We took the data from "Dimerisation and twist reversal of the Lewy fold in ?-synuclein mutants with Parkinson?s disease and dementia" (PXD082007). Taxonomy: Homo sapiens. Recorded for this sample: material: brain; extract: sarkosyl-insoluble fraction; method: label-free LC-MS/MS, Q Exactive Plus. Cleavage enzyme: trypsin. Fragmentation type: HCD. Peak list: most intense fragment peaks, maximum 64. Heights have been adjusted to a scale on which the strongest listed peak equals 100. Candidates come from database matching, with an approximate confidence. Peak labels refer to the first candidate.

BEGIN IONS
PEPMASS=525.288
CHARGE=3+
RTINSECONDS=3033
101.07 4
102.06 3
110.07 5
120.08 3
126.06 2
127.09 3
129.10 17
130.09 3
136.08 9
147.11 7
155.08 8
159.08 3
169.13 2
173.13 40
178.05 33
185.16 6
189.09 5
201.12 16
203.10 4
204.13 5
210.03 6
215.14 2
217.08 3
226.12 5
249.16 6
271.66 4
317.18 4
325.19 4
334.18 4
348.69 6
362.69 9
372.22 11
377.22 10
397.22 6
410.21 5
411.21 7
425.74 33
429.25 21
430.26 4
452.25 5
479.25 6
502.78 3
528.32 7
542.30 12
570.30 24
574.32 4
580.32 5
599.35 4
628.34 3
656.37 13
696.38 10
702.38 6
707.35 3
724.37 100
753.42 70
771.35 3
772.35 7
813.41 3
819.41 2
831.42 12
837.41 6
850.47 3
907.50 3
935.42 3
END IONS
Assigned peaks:
mz,ion
147.11,y1 +K
204.13,y2 +G
372.22,y4 +PA
429.25,y5 +G
528.32,y6 +V
599.35,y7 +A
656.37,y8 +G
753.42,y9 +P
377.22,y9^2+
850.47,y10 +P
425.74,y10^2+
907.50,y11 +G
502.78,y12^2+ +P
570.30,b6
334.18,b7^2+ +P
724.37,b8 +G
362.69,b8^2+
411.21,b9^2+ +P
129.10,y1-H2O
130.09,y1-NH3
707.35,b8-NH3
479.25,b11-H2O^2+
101.07,a2
542.30,a6
696.38,a8
127.09,internal-PG-CO
155.08,internal-PG
226.12,internal-PGA
325.19,internal-PGAV
102.06,immonium E
Best candidate: AGERGVPGPPGAVGPAGK, probability 99%
Mods: none | Molecular formula: C68H112N22O21 | Calculated monoisotopic mass: 1572.8372 Da | Share of listed intensity explained: 64% | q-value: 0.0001 | From protein: Collagen alpha-1(I) chain (COL1A1, P02452) | Position in protein: 595-612 | Measured neutral mass: 1572.842 Da | Order not shown by the fragments: A1-V6, P15-A16